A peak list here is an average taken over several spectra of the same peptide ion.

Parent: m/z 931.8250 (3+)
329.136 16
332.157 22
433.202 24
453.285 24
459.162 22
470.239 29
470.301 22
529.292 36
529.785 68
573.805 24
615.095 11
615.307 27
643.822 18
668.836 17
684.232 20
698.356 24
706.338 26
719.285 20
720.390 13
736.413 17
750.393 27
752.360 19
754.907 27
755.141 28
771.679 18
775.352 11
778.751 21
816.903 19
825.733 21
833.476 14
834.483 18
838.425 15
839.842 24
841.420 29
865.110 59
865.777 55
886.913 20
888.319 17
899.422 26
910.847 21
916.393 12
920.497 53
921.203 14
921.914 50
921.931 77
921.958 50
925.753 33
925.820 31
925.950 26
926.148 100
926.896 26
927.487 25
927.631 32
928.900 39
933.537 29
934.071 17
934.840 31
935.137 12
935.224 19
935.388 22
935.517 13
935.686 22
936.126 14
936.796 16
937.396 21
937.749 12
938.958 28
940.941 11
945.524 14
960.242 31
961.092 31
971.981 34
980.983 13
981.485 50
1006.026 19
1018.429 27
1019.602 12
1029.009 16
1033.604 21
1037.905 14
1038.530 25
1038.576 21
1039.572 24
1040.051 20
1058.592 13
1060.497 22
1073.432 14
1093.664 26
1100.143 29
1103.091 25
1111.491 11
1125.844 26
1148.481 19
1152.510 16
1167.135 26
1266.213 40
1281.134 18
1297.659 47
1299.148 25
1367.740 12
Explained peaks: b3 (332.157), y4-NH3 (453.285), y4 (470.301), y9²⁺ (529.292), y11²⁺ (615.307), y12²⁺ (643.822), b6 (719.285), y6 (720.390), y7 (833.476), y23³⁺ (865.110), y8 (920.497), p-H2O³⁺ (925.820), p-NH3³⁺ (926.148), b18-H2O²⁺ (971.981), b18²⁺ (980.983), b19-NH3²⁺ (1029.009), y9-H2O (1039.572), y21²⁺ (1167.135)
ID: TVMEEEPLRPLVLGGDHSISYPVVR (0.90)
PTMs: none | Formula: C124H201N33O38S | Theoretical neutral mass: 2792.4531 Da | Cleavages seen: 11 of 24

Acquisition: The sample originates from Zea mays. Fragmentation method: CID.